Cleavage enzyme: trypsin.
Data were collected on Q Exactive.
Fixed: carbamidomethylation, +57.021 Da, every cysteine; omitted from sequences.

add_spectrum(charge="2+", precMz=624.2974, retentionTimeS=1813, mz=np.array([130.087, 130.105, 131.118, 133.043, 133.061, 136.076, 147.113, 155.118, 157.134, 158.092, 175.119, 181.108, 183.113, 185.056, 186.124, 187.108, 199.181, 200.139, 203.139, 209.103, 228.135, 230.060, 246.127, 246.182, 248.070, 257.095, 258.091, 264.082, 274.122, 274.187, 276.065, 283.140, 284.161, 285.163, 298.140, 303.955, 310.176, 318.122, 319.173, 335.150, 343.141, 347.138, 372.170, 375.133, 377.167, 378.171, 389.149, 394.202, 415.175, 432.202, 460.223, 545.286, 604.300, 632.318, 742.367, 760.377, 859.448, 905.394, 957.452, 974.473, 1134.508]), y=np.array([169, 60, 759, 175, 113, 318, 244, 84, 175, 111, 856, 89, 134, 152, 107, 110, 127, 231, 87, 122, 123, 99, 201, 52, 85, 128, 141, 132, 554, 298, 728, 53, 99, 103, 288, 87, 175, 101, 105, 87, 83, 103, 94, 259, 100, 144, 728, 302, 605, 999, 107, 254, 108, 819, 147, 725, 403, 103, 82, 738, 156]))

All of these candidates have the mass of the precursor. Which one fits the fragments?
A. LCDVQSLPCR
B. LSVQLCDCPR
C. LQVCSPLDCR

LCDVQSLPCR, labeled A.

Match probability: 99%
Fragment annotation:
m/z 133.04: imm C(cam)
m/z 158.09: y1-NH3
m/z 175.12: y1
m/z 200.14: internal VQ-CO
m/z 228.14: internal VQ
m/z 246.13: a2
m/z 248.07: internal CD-CO
m/z 258.09: internal PC
m/z 274.12: b2
m/z 276.07: internal CD
m/z 318.12: y2-NH3
m/z 335.15: y2
m/z 375.13: internal CDV
m/z 389.15: b3
m/z 415.18: y3-NH3
m/z 432.20: y3
m/z 545.29: y4
m/z 632.32: y5
m/z 742.37: y6-H2O
m/z 760.38: y6
m/z 859.45: y7
m/z 957.45: y8-NH3
m/z 974.47: y8
m/z 1134.51: y9